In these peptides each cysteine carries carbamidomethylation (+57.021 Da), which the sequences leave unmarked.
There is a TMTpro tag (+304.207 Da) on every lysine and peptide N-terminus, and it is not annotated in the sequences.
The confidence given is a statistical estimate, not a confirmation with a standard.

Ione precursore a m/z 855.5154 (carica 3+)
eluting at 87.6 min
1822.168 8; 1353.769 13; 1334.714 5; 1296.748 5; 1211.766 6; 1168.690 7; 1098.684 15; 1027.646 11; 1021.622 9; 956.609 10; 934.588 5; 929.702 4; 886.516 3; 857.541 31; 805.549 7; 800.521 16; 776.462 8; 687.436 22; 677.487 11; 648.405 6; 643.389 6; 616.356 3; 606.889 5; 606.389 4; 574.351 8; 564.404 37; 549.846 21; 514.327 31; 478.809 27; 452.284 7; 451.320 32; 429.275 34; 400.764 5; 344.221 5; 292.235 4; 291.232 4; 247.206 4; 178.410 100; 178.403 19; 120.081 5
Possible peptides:
  PTALIGVAAIGGAFSEQILK - 99%
Precursor error: +0.4 ppm
Intensity explained: 44%
Bonds covered: 16 of 19
Precursor neutral mass: 2563.524 Da
Stretches of unproven order: P1-A3, G12-A13
Peak assignments: 564.404 y2; 451.320 y1; 857.541 b6; 687.436 b4; 800.521 b5; 1098.684 b9; 1353.769 y10; 677.487 y3; 1027.646 b8; 956.609 b7; 1021.622 y6; 574.351 b3; 1168.690 y7; 805.549 y4; 1211.766 b10; 120.081 F immonium; 1296.748 y9; 934.588 y5

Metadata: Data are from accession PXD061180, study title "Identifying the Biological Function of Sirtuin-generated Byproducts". Derived from Homo sapiens. The sample: strain: HCT116; material: cell lysate; extract: soluble fraction after 48-58 °C heat gradient; multiplexed treatments: water control, O-acetyl-ADP-ribose, ADP-ribose, nicotinamide, NAD, AMP (1 mM each). Proteins were cut into peptides with trypsin. Tandem mass spectra were obtained on Orbitrap Fusion Lumos by means of HCD fragmentation.